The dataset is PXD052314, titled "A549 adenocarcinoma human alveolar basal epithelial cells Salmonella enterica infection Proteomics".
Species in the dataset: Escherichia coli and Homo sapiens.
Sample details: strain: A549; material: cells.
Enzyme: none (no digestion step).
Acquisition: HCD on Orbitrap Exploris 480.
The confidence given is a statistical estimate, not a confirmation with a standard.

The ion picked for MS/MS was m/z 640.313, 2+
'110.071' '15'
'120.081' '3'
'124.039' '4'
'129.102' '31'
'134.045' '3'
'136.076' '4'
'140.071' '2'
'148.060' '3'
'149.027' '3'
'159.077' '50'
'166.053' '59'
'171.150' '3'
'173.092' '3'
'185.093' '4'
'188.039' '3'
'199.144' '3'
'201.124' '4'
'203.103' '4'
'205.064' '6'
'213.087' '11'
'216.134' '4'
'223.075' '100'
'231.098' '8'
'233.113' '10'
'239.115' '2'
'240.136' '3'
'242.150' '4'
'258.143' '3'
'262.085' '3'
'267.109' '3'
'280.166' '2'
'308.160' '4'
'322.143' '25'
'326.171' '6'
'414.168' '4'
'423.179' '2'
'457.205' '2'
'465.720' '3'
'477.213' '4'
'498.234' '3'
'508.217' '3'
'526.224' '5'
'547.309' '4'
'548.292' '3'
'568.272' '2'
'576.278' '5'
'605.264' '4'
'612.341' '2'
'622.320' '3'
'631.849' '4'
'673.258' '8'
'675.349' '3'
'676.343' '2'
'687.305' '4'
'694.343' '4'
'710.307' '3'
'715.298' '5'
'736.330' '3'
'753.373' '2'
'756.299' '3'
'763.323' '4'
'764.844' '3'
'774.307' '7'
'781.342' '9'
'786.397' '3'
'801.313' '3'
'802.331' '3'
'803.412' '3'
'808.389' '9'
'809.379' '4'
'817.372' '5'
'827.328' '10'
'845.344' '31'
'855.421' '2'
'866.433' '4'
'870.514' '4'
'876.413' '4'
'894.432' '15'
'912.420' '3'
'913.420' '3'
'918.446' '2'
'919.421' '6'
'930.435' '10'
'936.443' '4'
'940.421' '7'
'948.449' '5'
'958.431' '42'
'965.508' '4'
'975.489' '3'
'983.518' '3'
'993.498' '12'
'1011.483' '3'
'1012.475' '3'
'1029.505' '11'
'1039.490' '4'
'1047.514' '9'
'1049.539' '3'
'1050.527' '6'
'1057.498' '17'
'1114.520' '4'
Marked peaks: [(134.05, "y1"), (233.11, "y2"), (547.31, "y5"), (694.34, "y6"), (808.39, "y7"), (936.44, "y8"), (1049.54, "y9"), (231.10, "b2"), (948.45, "b8"), (1047.51, "b9"), (919.42, "y8-17"), (213.09, "b2-18"), (326.17, "b3-18"), (568.27, "b5-18"), (930.44, "b8-18"), (465.72, "b8-18^2"), (983.52, "b9-64"), (1029.51, "b9-18"), (203.10, "a2")]
Rank 1: ETIQNM[+15.9949]SKVVD
Estimated confidence: 0.99
Alternative assignments: -
Mods: oxidation on M6
Formula: C52H90N14O21S
Calculated mass: 1278.6126 Da
Share of listed intensity explained: 15%
Backbone bonds with an ion: 8 of 10
Source protein: 26S proteasome non-ATPase regulatory subunit 11 (PSMD11, O00231)
Position in protein: 402-412
Observed mass: 1278.611 Da
Order not fixed by the main ion series: E1-T2, S7-K8